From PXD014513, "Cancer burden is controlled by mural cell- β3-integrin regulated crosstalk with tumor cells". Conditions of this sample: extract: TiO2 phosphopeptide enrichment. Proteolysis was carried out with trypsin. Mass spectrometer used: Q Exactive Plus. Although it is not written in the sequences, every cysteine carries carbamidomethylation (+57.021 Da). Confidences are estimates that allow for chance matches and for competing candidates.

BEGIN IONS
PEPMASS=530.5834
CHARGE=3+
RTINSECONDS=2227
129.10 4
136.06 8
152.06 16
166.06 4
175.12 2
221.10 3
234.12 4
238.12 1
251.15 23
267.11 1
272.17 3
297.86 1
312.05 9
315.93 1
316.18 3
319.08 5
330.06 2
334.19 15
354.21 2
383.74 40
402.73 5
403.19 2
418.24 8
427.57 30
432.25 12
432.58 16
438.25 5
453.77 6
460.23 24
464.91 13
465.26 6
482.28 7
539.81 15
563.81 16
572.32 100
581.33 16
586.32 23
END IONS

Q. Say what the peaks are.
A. 383.74 [y6^2+]; 251.15 [b2]; 334.19 [b3-H3PO4]; 418.24 [y7-H3PO4^2+]; 482.28 [y9-H3PO4^2+]; 453.77 [y8-H3PO4^2+]; 272.17 [y2]; 175.12 [y1]

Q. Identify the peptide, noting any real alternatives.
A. IHT[Phospho]PGAS[Phospho]PQLRPR
Match confidence: 99%

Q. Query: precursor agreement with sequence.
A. The calculated value is m/z 530.5832, and the resulting error is +0.5 ppm.

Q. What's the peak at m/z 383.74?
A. The peak at m/z 383.74 belongs to y6^2+, i.e. the last 6 residues (PQLRPR), charge 2+.

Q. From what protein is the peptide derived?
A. Neuron navigator 1 (Nav1, A0A589P973), residues 30 to 42.

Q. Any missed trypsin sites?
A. None present.